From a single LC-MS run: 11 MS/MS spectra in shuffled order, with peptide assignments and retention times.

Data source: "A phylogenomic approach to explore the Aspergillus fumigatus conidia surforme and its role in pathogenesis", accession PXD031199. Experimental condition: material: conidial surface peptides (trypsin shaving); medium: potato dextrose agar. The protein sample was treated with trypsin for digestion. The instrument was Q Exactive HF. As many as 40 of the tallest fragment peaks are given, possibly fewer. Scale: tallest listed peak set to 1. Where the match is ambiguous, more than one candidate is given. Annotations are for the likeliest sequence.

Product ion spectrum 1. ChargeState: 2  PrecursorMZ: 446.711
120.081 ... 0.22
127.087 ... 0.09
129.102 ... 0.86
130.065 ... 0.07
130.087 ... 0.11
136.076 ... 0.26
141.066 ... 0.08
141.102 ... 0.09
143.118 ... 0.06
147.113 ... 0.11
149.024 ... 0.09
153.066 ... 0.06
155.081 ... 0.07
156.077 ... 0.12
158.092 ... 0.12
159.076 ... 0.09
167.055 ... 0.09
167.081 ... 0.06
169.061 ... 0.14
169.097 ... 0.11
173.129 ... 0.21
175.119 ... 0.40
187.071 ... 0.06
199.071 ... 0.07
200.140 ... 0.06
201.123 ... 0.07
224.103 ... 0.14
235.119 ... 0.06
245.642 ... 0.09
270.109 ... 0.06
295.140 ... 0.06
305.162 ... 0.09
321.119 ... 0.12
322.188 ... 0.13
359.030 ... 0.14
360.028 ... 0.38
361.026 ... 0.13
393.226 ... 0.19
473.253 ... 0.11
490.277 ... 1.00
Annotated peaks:
m/z 175.12: y(1)
m/z 322.19: y(2)
m/z 393.23: y(3)
m/z 490.28: y(4)
m/z 245.64: y(4)²⁺
m/z 187.07: b(2)
m/z 158.09: y(1)-NH3
m/z 305.16: y(2)-NH3
m/z 473.25: y(4)-NH3
m/z 169.06: b(2)-H2O
m/z 270.11: b(3)-H2O
m/z 159.08: a(2)
m/z 141.10: int(PA-CO)
m/z 169.10: int(PA)
m/z 120.08: imm F
Ranking:
1) EGTDPAFR, probability 0.98
Elution time: 28.1 minutes

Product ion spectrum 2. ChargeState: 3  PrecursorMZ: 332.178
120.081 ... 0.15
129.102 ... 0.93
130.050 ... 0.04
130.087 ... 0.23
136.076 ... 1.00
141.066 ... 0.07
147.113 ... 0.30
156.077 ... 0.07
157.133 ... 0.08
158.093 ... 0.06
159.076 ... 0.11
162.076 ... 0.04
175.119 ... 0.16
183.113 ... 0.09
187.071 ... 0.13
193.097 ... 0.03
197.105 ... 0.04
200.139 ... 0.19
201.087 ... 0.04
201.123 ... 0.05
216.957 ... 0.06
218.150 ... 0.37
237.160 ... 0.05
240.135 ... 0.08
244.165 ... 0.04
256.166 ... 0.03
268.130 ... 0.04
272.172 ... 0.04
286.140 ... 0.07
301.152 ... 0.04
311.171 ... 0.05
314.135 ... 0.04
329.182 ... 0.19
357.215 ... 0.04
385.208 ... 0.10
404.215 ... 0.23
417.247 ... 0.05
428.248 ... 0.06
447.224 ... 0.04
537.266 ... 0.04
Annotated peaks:
m/z 147.11: y(1)
m/z 218.15: y(2)
m/z 404.22: y(4)
m/z 200.14: b(2)
m/z 329.18: b(3)
m/z 428.25: b(4)
m/z 129.10: y(1)-H2O
m/z 130.09: y(1)-NH3
m/z 201.12: y(2)-NH3
m/z 183.11: b(2)-NH3
m/z 311.17: b(3)-H2O
m/z 159.08: int(GE-CO)
m/z 187.07: int(GE)
m/z 201.09: int(EA)
m/z 357.22: int(KEV)
m/z 136.08: imm Y
Ranking:
1) AKEVYGEAK, probability 0.99
Elution time: 22.1 minutes

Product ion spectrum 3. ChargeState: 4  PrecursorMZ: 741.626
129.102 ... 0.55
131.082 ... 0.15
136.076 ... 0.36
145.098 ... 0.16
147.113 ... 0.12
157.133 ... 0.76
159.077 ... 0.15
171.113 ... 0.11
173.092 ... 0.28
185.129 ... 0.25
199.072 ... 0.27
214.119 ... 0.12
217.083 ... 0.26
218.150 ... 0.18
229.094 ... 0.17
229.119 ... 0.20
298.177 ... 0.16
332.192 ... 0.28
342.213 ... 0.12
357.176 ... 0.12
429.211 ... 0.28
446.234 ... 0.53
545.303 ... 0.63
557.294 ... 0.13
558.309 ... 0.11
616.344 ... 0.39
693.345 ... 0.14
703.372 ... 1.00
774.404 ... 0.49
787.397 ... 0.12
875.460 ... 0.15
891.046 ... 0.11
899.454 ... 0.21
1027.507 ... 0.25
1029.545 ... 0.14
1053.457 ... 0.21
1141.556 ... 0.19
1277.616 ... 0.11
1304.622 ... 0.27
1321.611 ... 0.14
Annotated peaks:
m/z 147.11: y(1)
m/z 218.15: y(2)
m/z 332.19: y(3)
m/z 446.23: y(4)
m/z 545.30: y(5)
m/z 616.34: y(6)
m/z 703.37: y(7)
m/z 774.40: y(8)
m/z 875.46: y(9)
m/z 185.13: b(2)
m/z 357.18: b(4)
m/z 899.45: b(9)
m/z 1027.51: b(10)
m/z 1141.56: b(11)
m/z 1304.62: b(12)
m/z 129.10: y(1)-H2O
m/z 429.21: y(4)-NH3
m/z 157.13: a(2)
m/z 131.08: int(AS-CO)
m/z 145.10: int(TA-CO)
m/z 159.08: int(AS)
m/z 171.11: int(IG)
m/z 173.09: int(TA)
m/z 199.07: int(DT-H2O)
m/z 214.12: int(VN)
m/z 217.08: int(DT)
m/z 229.09: int(NN)
m/z 229.12: int(LD)
m/z 342.21: int(KGGV)
m/z 136.08: imm Y
Ranking:
1) AIGDARDSLQNYKGGVSGALDTASAVNNAK, probability 0.99
Elution time: 49.3 minutes

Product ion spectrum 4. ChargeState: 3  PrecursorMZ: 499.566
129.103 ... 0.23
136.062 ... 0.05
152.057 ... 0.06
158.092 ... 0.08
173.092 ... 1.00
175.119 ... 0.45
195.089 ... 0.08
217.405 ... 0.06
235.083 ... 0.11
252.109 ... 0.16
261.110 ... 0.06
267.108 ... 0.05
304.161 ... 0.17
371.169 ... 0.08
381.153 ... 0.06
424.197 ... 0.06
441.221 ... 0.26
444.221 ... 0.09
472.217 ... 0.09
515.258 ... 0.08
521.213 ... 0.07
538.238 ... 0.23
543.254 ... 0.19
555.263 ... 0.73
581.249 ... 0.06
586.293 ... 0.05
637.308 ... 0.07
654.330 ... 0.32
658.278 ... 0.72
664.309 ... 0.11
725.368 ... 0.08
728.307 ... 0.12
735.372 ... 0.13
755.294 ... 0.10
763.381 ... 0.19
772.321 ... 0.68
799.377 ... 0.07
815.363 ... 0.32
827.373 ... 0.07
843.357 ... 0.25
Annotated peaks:
m/z 175.12: y(1)
m/z 304.16: y(2)
m/z 441.22: y(3)
m/z 555.26: y(4)
m/z 654.33: y(5)
m/z 725.37: y(6)
m/z 371.17: b(3)
m/z 472.22: b(4)
m/z 543.25: b(5)
m/z 658.28: b(6)
m/z 772.32: b(7)
m/z 843.36: b(8)
m/z 158.09: y(1)-NH3
m/z 424.20: y(3)-NH3
m/z 538.24: y(4)-NH3
m/z 637.31: y(5)-NH3
m/z 755.29: b(7)-NH3
m/z 444.22: a(4)
m/z 515.26: a(5)
m/z 815.36: a(8)
m/z 173.09: int(TA)
m/z 252.11: int(NH)
m/z 267.11: int(HE)
m/z 381.15: int(NHE)
Ranking:
1) (+42.01)-GDRTADNAVNHER, probability 0.99
Elution time: 21.7 minutes

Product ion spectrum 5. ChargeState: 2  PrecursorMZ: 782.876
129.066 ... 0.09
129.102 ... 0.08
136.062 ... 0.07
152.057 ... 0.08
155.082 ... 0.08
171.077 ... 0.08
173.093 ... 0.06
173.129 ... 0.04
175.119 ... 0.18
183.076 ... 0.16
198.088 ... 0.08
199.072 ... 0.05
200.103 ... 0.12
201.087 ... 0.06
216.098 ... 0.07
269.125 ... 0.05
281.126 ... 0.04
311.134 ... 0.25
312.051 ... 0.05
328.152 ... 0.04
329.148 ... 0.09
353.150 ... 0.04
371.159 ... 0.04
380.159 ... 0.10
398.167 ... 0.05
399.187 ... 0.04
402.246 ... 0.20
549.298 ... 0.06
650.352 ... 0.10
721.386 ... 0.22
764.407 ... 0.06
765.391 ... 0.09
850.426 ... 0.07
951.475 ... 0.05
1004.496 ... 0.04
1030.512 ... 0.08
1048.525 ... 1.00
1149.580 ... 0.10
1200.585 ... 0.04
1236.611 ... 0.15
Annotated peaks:
m/z 175.12: y(1)
m/z 549.30: y(5)
m/z 650.35: y(6)
m/z 721.39: y(7)
m/z 850.43: y(8)
m/z 951.48: y(9)
m/z 1048.53: y(10)
m/z 1149.58: y(11)
m/z 1236.61: y(12)
m/z 201.09: b(2)
m/z 329.15: b(3)
m/z 1030.51: y(10)-H2O
m/z 183.08: b(2)-H2O
m/z 311.13: b(3)-H2O
m/z 398.17: b(4)-H2O
m/z 173.09: a(2)
m/z 198.09: int(QS-H2O)
m/z 200.10: int(AQ)
m/z 216.10: int(QS)
m/z 328.15: int(PTE)
m/z 399.19: int(PTEA)
Ranking:
1) EAQSTPTEATTSSVR, probability 0.99
Elution time: 24.3 minutes

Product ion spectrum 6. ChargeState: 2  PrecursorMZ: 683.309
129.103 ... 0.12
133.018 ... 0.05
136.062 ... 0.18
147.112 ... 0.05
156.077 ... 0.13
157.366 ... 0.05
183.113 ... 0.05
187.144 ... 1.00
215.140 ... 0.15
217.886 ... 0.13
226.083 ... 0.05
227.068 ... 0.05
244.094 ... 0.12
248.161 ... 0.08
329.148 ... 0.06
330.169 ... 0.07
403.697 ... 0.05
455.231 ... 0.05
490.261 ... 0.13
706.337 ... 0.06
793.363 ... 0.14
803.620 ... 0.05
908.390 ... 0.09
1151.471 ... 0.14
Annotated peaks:
m/z 147.11: y(1)
m/z 248.16: y(2)
m/z 490.26: y(4)
m/z 706.34: y(6)
m/z 793.36: y(7)
m/z 908.39: y(8)
m/z 1151.47: y(10)
m/z 215.14: b(2)
m/z 330.17: b(3)
m/z 129.10: y(1)-H2O
m/z 187.14: a(2)
m/z 244.09: int(DQ)
Ranking:
1) TLDQDSSENQTK, probability 0.99
Elution time: 21.2 minutes

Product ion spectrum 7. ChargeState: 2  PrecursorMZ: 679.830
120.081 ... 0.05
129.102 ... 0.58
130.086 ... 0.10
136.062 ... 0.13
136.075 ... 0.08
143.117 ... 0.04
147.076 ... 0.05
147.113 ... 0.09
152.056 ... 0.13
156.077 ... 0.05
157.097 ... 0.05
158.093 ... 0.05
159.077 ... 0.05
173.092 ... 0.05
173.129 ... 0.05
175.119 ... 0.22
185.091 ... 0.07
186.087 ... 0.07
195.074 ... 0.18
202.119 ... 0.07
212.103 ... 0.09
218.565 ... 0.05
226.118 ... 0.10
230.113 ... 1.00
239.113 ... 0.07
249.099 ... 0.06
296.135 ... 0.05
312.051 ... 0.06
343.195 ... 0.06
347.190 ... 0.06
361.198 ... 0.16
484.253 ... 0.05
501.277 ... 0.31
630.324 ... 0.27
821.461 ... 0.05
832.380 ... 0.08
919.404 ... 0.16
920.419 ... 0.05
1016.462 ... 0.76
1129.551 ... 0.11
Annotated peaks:
m/z 175.12: y(1)
m/z 501.28: y(4)
m/z 630.32: y(5)
m/z 832.38: y(7)
m/z 919.40: y(8)
m/z 1016.46: y(9)
m/z 1129.55: y(10)
m/z 230.11: b(2)
m/z 343.20: b(3)
m/z 158.09: y(1)-NH3
m/z 484.25: y(4)-NH3
m/z 212.10: b(2)-H2O
m/z 202.12: a(2)
m/z 157.10: int(PS-CO)
m/z 185.09: int(PS)
m/z 226.12: int(PQ)
Ranking:
1) TQLPSSDEPQTR, probability 0.99
Elution time: 26.7 minutes

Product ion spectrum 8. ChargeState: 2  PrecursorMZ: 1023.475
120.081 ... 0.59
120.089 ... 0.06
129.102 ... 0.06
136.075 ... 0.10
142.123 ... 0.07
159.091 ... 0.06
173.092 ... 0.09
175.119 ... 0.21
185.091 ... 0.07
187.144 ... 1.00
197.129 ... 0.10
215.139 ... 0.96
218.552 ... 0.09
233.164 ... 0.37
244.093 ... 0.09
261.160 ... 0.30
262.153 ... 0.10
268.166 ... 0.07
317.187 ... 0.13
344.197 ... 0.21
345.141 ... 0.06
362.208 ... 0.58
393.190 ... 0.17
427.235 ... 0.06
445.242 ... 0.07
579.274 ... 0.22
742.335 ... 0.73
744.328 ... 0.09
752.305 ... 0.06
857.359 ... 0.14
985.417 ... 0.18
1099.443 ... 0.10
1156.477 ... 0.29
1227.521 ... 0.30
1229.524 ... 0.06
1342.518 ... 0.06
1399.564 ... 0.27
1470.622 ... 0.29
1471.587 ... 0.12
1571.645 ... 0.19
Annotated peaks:
m/z 175.12: y(1)
m/z 262.15: y(2)
m/z 393.19: y(3)
m/z 579.27: y(4)
m/z 742.34: y(5)
m/z 857.36: y(6)
m/z 985.42: y(8)
m/z 1156.48: y(10)
m/z 1227.52: y(11)
m/z 1399.56: y(13)
m/z 1470.62: y(14)
m/z 1571.65: y(15)
m/z 215.14: b(2)
m/z 362.21: b(3)
m/z 197.13: b(2)-H2O
m/z 344.20: b(3)-H2O
m/z 187.14: a(2)
m/z 173.09: int(TA)
m/z 233.16: int(IF-CO)
m/z 244.09: int(AGD)
m/z 261.16: int(IF)
m/z 345.14: int(TAGD)
m/z 120.08: imm F
m/z 136.08: imm Y
m/z 159.09: imm W
Ranking:
1) TIFLTAGDAGNGADYWMSR, probability 0.99
Elution time: 59.8 minutes

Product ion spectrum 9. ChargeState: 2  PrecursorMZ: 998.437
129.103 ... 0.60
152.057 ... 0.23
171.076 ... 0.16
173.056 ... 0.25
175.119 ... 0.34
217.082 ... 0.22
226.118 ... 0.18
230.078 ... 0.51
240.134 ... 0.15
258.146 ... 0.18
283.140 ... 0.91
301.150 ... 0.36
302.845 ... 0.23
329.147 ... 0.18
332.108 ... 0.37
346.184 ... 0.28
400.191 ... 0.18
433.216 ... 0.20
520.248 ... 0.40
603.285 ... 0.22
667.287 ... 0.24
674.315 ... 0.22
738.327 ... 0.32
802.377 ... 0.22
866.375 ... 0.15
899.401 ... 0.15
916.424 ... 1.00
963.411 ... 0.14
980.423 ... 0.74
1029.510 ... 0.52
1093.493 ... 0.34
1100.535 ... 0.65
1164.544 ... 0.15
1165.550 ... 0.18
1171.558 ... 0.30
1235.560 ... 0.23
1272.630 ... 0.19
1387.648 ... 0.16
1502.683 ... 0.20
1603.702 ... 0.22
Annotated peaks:
m/z 175.12: y(1)
m/z 346.18: y(3)
m/z 433.22: y(4)
m/z 520.25: y(5)
m/z 667.29: y(6)
m/z 738.33: y(7)
m/z 866.38: y(8)
m/z 980.42: y(9)
m/z 1164.54: y(11)
m/z 173.06: b(2)
m/z 230.08: b(3)
m/z 329.15: b(4)
m/z 603.29: y(6)-CH4SO
m/z 802.38: y(8)-CH4SO
m/z 916.42: y(9)-CH4SO
m/z 1029.51: y(10)-CH4SO
m/z 1272.63: y(13)-CH4SO
m/z 1502.68: y(15)-CH4SO
m/z 301.15: a(4)
m/z 240.13: int(GVT-H2O)
m/z 258.15: int(GVT)
m/z 332.11: int(TDD)
m/z 1165.55: y(11) M+1
Ranking:
1) GDGVTDDTAAINQAM(+15.99)SSGNR, probability 0.99
Elution time: 33.5 minutes

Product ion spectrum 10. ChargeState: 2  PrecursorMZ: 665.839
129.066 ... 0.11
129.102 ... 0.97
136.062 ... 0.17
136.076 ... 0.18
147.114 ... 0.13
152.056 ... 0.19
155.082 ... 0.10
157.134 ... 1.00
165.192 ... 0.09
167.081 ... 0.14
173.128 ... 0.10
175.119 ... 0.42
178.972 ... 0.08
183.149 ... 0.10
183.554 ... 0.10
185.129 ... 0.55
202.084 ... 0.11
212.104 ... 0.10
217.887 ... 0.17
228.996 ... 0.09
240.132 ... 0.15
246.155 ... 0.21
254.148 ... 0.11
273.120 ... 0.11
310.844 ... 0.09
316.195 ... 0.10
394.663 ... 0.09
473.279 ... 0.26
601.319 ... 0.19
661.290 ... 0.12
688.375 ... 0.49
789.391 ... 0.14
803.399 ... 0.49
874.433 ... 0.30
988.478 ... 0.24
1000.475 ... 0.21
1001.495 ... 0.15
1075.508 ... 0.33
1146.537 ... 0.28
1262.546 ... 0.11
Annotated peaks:
m/z 175.12: y(1)
m/z 473.28: y(4)
m/z 688.38: y(6)
m/z 803.40: y(7)
m/z 874.43: y(8)
m/z 988.48: y(9)
m/z 1075.51: y(10)
m/z 1146.54: y(11)
m/z 185.13: b(2)
m/z 157.13: a(2)
m/z 273.12: int(ASN)
Ranking:
1) AIASNADSQANIR, probability 0.99
Elution time: 26.9 minutes

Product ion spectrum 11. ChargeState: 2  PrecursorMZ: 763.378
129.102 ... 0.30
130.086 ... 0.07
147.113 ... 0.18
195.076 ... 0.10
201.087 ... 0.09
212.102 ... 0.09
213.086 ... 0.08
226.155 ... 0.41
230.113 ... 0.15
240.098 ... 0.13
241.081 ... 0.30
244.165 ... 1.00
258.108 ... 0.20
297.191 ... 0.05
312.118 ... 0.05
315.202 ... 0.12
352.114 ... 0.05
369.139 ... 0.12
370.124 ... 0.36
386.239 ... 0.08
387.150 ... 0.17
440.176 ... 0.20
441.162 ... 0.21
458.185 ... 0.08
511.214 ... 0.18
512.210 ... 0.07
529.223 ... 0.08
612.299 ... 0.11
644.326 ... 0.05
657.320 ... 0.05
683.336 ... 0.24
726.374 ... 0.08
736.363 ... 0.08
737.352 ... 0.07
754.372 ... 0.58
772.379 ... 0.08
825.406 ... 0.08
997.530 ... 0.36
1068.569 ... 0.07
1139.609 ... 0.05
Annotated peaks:
m/z 147.11: y(1)
m/z 244.17: y(2)
m/z 315.20: y(3)
m/z 386.24: y(4)
m/z 644.33: y(6)
m/z 772.38: y(7)
m/z 997.53: y(9)
m/z 1068.57: y(10)
m/z 1139.61: y(11)
m/z 258.11: b(2)
m/z 387.15: b(3)
m/z 458.19: b(4)
m/z 529.22: b(5)
m/z 754.37: b(7)
m/z 129.10: y(1)-H2O
m/z 130.09: y(1)-NH3
m/z 226.16: y(2)-H2O
m/z 297.19: y(3)-H2O
m/z 240.10: b(2)-H2O
m/z 241.08: b(2)-NH3
m/z 369.14: b(3)-H2O
m/z 370.12: b(3)-NH3
m/z 440.18: b(4)-H2O
m/z 441.16: b(4)-NH3
m/z 511.21: b(5)-H2O
m/z 736.36: b(7)-H2O
m/z 737.35: b(7)-NH3
m/z 230.11: a(2)
m/z 726.37: a(7)
m/z 201.09: int(EA)
m/z 612.30: int(PKQEE)
m/z 683.34: int(PKQEEA)
Ranking:
1) QEEAAPKQEEAAPK, probability 0.99
Elution time: 21.4 minutes